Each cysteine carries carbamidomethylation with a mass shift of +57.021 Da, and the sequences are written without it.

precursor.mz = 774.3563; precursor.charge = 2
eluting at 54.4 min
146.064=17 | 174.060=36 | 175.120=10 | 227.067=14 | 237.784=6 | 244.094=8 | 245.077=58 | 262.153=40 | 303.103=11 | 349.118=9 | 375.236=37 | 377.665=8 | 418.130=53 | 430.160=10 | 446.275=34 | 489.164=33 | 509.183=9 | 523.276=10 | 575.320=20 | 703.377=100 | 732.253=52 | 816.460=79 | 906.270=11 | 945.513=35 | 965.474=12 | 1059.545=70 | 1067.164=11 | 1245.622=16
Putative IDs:
1. [+42.0106]-MEDANEIQEALSR - very high
Formula: C62H102N18O26S
Explained intensity: 91%
Source protein: Charged multivesicular body protein 5 (CHMP5, Q9NZZ3)
Protein's organism: Homo sapiens
Measured neutral mass: 1546.698 Da
Fragment matches: a1 at 146.06; b1 at 174.06; y1 at 175.12; internal-ED-H2O at 227.07; internal-NE at 244.09; internal-ED at 245.08; y2 at 262.15; b2 at 303.10; y3 at 375.24; b3 at 418.13; internal-EDAN at 430.16; y4 at 446.28; b4 at 489.16; y5 at 575.32; y6 at 703.38; b6 at 732.25; y7 at 816.46; y8 at 945.51; y9 at 1059.55; y11 at 1245.62

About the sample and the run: The sample was sourced from Homo sapiens. MS2 fragmentation method: HCD.